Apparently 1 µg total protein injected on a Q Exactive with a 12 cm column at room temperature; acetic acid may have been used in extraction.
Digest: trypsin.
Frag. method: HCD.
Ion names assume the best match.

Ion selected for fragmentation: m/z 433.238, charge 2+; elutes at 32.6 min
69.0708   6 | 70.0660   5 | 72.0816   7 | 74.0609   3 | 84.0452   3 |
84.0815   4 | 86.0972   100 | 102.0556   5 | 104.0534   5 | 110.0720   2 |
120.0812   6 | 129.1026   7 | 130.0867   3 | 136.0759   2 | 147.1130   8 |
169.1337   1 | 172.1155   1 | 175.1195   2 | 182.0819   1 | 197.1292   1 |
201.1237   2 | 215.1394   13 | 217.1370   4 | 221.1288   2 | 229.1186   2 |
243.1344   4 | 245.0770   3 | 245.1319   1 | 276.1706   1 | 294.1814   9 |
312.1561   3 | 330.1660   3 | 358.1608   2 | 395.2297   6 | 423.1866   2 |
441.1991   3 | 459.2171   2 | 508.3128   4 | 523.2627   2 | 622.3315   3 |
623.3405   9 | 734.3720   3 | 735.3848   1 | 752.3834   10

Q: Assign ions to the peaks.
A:
147.1130 y1
294.1814 y2
395.2297 y3
508.3128 y4
623.3405 y5
752.3834 y6
243.1344 b2
358.1608 b3
129.1026 y1-H2O
130.0867 y1-NH3
276.1706 y2-H2O
734.3720 y6-H2O
215.1394 a2
330.1660 a3
201.1237 internal DL-CO
229.1186 internal DL
245.0770 internal ED
74.0609 T immonium
84.0452 E-H2O immonium
84.0815 K-NH3 immonium
86.0972 L/I immonium
102.0556 E immonium
120.0812 F immonium

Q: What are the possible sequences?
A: IEDLTFK
ID confidence: 99%
Other contenders: none

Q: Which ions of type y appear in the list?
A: y1, y2, y3, y4, y5 and y6.

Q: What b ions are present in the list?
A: b2 and b3.